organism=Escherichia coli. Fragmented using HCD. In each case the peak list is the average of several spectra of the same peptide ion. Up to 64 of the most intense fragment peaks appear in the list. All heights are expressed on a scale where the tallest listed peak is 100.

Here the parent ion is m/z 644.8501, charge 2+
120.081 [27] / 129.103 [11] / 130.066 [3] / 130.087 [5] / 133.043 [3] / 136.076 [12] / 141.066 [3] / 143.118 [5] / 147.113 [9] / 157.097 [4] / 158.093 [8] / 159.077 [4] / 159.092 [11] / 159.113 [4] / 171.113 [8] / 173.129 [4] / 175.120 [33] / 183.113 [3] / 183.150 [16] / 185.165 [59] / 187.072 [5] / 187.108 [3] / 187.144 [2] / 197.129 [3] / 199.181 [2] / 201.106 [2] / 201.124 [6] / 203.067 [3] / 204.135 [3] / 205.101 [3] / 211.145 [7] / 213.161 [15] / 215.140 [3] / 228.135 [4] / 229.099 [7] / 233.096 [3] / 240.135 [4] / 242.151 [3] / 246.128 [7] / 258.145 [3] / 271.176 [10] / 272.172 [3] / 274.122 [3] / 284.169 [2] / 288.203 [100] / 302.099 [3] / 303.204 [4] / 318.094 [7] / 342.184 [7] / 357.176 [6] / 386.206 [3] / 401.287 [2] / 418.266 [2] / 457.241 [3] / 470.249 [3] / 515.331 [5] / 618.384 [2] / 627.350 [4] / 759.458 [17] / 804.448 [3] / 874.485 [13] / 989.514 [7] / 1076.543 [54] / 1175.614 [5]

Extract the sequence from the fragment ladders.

Precursor: m/z 644.8501; charge: 2+; neutral mass: 1287.686 Da.

y series, reading in from the C-terminus, initial value water plus a proton (19.018):
y1 175.120: +156.102 = R
y2 288.203: +113.083 = L/I
y3 401.287: +113.084 = L/I
y4 515.331: +114.044 = N
y6 759.458: +244.127 = possibly F + P, or L/I + M (order not shown)
y7 874.485: +115.027 = D
y8 989.514: +115.029 = D
y9 1076.543: +87.029 = S
y10 1175.614: +99.071 = V
From the end of the y ladder to the whole peptide (MH+): 113.08 = L/I

Reading, N- to C-terminus: LVSDD[gap 244.127]NLLR (unresolved stretches are given as masses). Any L could be I.

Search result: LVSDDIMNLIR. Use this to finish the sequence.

The gap of 244.127 is IM, calculated 244.125.
Calculated mass 1287.686 Da; observed 1287.686 Da.

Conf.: 0.99
Peak identities:
* 158.093 = y1-NH3+
* 159.113 = int VS-CO
* 175.120 = y1+
* 185.165 = a2+
* 187.108 = int VS
* 203.067 = int SD
* 213.161 = b2+
* 228.135 = int NL
* 271.176 = y2-NH3+
* 288.203 = y2+
* 318.094 = int SDD
* 401.287 = y3+
* 515.331 = y4+
* 759.458 = y6+
* 874.485 = y7+
* 989.514 = y8+
* 1076.543 = y9+
* 1175.614 = y10+